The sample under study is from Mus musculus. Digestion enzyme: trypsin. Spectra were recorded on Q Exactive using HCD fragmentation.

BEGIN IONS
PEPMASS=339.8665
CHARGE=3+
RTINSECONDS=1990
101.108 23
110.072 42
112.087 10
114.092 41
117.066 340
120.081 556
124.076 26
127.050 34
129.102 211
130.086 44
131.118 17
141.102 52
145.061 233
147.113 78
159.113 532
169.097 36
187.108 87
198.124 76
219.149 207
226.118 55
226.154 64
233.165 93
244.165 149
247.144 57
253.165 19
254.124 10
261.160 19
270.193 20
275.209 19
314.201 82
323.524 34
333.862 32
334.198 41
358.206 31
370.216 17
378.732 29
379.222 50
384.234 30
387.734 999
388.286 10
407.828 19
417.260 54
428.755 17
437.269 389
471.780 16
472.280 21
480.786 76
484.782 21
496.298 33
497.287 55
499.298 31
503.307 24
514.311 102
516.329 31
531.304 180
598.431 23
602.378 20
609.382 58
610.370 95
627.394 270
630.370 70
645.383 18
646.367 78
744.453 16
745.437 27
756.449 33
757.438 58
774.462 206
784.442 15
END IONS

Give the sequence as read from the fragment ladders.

With m/z 339.8665 and charge 3+, the precursor has a neutral mass of 1016.578 Da.

The y-ion series, read from the C-terminus, with a start of 19.018 (water plus a proton):
y1 147.113: +128.095 = K
y2 244.165: +97.052 = P
y3 358.206: +114.041 = N
y4 514.311: +156.105 = R
y5 627.394: +113.083 = L/I
y6 774.462: +147.068 = F
How far from the last y ion to MH+? 243.12 = a gap, perhaps D + K, or R + S

Partial sequence: [243.12 Da]FLRNPK. L stands for leucine or isoleucine, which have the same mass.

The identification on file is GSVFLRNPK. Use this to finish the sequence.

243.12 Da is GSV, whose residues add up to 243.122.
Its calculated mass is 1016.577 Da, and the precursor gives 1016.578.

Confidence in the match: confident
Marked peaks: 101.108 [imm. K]; 112.087 [imm. R-NH3]; 117.066 [a2]; 120.081 [imm. F]; 127.050 [b2-H2O]; 129.102 [y1-H2O]; 130.086 [y1-NH3]; 145.061 [b2]; 147.113 [y1]; 159.113 [SV-CO internal]; 169.097 [SV-H2O internal]; 187.108 [SV internal]; 219.149 [VF-CO internal]; 226.118 [b3-H2O]; 226.154 [y2-H2O]; 233.165 [FL-CO internal]; 244.165 [y2]; 247.144 [VF internal]; 261.160 [FL internal]; 270.193 [LR internal]; 314.201 [y5 2+]; 333.862 [prec-H2O 3+]; 358.206 [y3]; 379.222 [y6-NH3 2+]; 384.234 [LRN internal]; 387.734 [y6 2+]; 417.260 [FLR internal]; 428.755 [y7-NH3 2+]; 437.269 [y7 2+]; 471.780 [y8-H2O 2+]; 480.786 [y8 2+]; 496.298 [y4-H2O]; 497.287 [y4-NH3]; 514.311 [y4]; 516.329 [VFLR internal]; 531.304 [FLRN internal]; 610.370 [y5-NH3]; 627.394 [y5]; 757.438 [y6-NH3]; 774.462 [y6]